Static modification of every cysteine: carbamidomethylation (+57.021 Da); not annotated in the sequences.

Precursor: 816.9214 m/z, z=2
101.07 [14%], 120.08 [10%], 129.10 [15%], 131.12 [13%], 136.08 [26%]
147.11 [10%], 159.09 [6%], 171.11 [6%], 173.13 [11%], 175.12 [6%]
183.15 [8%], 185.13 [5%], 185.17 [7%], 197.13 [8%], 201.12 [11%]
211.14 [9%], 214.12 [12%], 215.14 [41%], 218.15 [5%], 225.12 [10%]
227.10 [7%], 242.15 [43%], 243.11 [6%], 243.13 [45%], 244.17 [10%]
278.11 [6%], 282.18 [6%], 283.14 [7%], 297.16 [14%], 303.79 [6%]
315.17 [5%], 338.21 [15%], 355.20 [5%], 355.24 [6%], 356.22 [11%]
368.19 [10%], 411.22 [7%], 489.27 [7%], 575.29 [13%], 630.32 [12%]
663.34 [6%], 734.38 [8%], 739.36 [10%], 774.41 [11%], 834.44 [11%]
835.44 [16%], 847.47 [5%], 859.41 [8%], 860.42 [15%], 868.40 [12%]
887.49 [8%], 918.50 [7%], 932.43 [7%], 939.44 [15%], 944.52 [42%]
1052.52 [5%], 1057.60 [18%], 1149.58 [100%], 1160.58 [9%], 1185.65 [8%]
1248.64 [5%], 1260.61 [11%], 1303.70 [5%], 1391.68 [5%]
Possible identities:
1. EILQPLAESYAAEAK [90%]
Chemical formula: C73H117N17O25
Calculated mass: 1631.8407 Da
Intensity explained: 58%
Bond coverage: 10 of 14
Measured neutral mass: 1631.828 Da
Peak identities:
m/z 101.07: Imm-Q
m/z 129.10: y1-H2O
m/z 136.08: Imm-Y
m/z 147.11: y1
m/z 183.15: int. PL-CO
m/z 185.13: int. LA
m/z 201.12: y2-NH3
m/z 211.14: int. PL
m/z 215.14: a2
m/z 218.15: y2
m/z 225.12: b2-H2O
m/z 242.15: int. LQ
m/z 243.13: b2
m/z 282.18: int. PLA
m/z 338.21: b3-H2O
m/z 355.24: int. ILQ
m/z 356.22: b3
m/z 411.22: int. PLAE
m/z 489.27: y5
m/z 575.29: y11(2+)
m/z 630.32: y12-H2O(2+)
m/z 739.36: y7
m/z 868.40: y8
m/z 939.44: y9
m/z 1052.52: y10
m/z 1149.58: y11
m/z 1260.61: y12-NH3

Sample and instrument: This sample is of Actinia fragacea origin. Conditions of this sample: extract: SDT buffer protein extract, trypsin digest. enzyme=trypsin. Measured on Q Exactive HF (HCD).